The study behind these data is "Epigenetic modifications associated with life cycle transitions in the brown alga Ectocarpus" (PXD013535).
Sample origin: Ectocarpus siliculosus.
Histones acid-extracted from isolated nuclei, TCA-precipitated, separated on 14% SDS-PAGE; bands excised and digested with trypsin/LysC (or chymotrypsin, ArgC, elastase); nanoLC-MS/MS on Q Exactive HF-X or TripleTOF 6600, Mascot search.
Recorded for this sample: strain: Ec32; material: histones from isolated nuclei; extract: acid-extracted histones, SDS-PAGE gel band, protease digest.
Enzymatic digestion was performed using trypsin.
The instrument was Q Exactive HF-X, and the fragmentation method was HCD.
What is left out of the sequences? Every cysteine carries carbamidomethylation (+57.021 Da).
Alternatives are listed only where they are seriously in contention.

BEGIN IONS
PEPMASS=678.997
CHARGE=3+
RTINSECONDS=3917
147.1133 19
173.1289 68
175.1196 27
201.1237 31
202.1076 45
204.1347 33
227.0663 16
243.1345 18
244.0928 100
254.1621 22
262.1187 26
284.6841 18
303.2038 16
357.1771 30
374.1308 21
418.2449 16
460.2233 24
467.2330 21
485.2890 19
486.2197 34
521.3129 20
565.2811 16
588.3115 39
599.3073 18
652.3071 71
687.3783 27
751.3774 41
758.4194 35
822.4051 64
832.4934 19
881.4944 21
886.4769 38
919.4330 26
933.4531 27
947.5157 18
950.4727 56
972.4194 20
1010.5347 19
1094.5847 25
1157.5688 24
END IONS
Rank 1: DQIELSGNDIQAVSM(ox)TAAR
How sure: firm
Mods: oxidation on M15 | Molecular formula: C82H139N25O33S | Organism: Ectocarpus siliculosus | Order not shown by the fragments: D1-Q2, S6-D9, T16-A18
Explained peaks:
| m/z | ion |
|---|---|
| 175.1196 | y(1) |
| 418.2449 | y(4) |
| 565.2811 | y(5) |
| 652.3071 | y(6) |
| 751.3774 | y(7) |
| 822.4051 | y(8) |
| 950.4727 | y(9) |
| 244.0928 | b(2) |
| 357.1771 | b(3) |
| 486.2197 | b(4) |
| 599.3073 | b(5) |
| 972.4194 | b(9) |
| 588.3115 | y(6)-CH4SO |
| 687.3783 | y(7)-CH4SO |
| 758.4194 | y(8)-CH4SO |
| 886.4769 | y(9)-CH4SO |
| 933.4531 | y(9)-NH3 |
| 467.2330 | y(9)-NH3++ |
| 227.0663 | b(2)-NH3 |
| 173.1289 | int. LS-CO |
| 201.1237 | int. LS |
| 243.1345 | int. IE |
| 374.1308 | int. SGND |